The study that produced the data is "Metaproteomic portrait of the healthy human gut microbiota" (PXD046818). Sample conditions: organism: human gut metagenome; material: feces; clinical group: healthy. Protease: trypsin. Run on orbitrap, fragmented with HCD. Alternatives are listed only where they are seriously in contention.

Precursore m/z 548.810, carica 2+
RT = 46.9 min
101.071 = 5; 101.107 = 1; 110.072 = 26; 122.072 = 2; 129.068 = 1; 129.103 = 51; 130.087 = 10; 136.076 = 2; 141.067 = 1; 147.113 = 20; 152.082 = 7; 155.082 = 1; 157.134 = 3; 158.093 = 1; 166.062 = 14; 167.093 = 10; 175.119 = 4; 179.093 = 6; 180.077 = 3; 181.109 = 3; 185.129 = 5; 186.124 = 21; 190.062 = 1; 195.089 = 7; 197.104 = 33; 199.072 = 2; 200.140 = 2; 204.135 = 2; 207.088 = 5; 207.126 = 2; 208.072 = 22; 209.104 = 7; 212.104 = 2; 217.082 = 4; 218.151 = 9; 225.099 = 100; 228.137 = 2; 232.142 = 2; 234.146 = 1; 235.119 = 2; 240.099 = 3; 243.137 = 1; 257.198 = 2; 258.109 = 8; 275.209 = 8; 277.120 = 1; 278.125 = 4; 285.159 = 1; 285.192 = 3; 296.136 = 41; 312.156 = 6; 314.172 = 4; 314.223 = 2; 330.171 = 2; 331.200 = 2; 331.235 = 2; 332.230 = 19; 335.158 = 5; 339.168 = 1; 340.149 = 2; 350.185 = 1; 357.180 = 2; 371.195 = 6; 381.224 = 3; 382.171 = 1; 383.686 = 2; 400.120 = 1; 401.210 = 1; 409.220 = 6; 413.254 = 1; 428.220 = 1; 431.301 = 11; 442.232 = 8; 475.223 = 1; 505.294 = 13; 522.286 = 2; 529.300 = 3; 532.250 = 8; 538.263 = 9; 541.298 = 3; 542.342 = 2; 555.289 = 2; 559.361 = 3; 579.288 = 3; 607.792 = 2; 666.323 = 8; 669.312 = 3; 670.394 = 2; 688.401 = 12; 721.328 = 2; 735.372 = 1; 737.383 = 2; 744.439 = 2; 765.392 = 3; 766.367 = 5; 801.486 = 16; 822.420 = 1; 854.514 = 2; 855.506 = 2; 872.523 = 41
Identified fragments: y1 +K at 147.113, y2 +K at 275.209, y3 +G at 332.230, y4 +V at 431.301, y5 +Q at 559.361, y6 +E at 688.401, y7 +I at 801.486, y8 +A at 872.523, y9++ +H at 505.294, b2 +SH at 225.099, b3 +A at 296.136, b4 +I at 409.220, b5 +E at 538.263, b6 +Q at 666.323, b7 +V at 765.392, b8 +G at 822.420, y1-H2O at 129.103, y1-NH3 at 130.087, y2-H2O at 257.198, y6-H2O at 670.394, y8-H2O at 854.514, b2-H2O at 207.088, b3-H2O at 278.125, a2 at 197.104, a4 at 381.224, int. AI-CO at 157.134, int. HA-CO at 181.109, int. AI at 185.129, int. GK at 186.124, int. QV-CO at 200.140, int. HA at 209.104, int. QV at 228.137, int. EQ-H2O at 240.099, int. IE at 243.137, int. EQ at 258.109, int. QVG at 285.159, int. VGK at 285.192, int. AIE at 314.172, int. EQV-H2O at 339.168, int. EQV at 357.180, int. IEQ at 371.195, int. QVGK at 413.254, int. AIEQ at 442.232, imm. Q at 101.071, imm. K at 101.107, imm. H at 110.072
Peptide: SHAIEQVGKK
Estimated probability: 0.99
Alternative assignments: -
Explained intensity: 75%
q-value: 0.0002
Measured neutral mass: 1095.605 Da
Order not fixed by the main ion series: none